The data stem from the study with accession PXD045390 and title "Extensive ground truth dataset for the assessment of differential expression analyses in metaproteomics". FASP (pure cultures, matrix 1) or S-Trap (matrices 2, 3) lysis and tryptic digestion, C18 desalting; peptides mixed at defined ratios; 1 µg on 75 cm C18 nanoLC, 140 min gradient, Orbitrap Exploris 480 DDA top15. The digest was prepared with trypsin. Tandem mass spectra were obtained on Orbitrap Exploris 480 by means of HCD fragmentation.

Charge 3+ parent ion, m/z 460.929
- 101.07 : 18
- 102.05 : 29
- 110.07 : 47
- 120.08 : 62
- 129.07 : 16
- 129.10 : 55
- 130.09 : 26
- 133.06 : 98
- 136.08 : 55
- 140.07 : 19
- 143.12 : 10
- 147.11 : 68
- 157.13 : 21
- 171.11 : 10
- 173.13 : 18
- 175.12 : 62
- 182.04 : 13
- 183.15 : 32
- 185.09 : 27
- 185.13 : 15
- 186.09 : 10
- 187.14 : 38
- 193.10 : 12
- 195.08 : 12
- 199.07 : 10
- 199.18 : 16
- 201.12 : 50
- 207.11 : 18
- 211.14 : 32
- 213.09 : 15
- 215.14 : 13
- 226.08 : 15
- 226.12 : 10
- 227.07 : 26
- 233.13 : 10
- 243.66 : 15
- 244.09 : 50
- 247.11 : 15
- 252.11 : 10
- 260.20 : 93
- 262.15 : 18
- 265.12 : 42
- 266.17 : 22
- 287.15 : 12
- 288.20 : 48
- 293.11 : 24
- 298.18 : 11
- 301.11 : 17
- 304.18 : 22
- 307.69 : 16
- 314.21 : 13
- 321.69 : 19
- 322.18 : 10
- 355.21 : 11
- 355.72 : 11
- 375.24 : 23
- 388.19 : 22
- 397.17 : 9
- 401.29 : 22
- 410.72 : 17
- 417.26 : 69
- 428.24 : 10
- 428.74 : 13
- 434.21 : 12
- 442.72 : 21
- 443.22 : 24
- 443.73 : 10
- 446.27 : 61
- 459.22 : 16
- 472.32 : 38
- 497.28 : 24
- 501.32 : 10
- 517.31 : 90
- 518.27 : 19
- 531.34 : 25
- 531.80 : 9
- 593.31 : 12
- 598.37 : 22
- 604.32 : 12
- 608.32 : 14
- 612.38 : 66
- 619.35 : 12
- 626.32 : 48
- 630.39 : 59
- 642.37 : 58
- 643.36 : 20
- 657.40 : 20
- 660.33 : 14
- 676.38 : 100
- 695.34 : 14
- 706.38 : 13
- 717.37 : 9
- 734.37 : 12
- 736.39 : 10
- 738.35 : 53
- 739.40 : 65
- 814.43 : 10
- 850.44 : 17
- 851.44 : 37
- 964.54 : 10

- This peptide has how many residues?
  It contains 11 residues.

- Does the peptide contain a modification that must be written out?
  No, nothing to report.

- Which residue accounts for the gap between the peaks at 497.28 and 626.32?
  The spacing of 129.04 matches glutamate (E), whose residue mass is 129.04.

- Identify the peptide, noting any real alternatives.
  FRLPQLENHVK [confident, 99%]

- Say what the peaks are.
  imm Q	101.07
imm E	102.05
imm H	110.07
imm F	120.08
y(1)-H2O	129.10
y(1)-NH3	130.09
y(1)	147.11
b(2)-NH3	287.15
b(2)	304.18
b(5) 2+	321.69
b(3)	417.26
y(4)	497.28
y(5)-H2O	608.32
y(5)	626.32
b(5)	642.37
y(7)-NH3	850.44

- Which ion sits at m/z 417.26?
  m/z 417.26 is labelled b(3), which refers to the first 3 residues (FRL), charge 1+.

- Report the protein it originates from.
  Lactate dehydrogenase (lldD3, Q1MM67, Rhizobium johnstonii), residues 205 to 215; number of other genes with the same peptide: 14.

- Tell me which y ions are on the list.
  y1, y4 and y5.

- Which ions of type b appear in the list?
  b2, b3 and b5.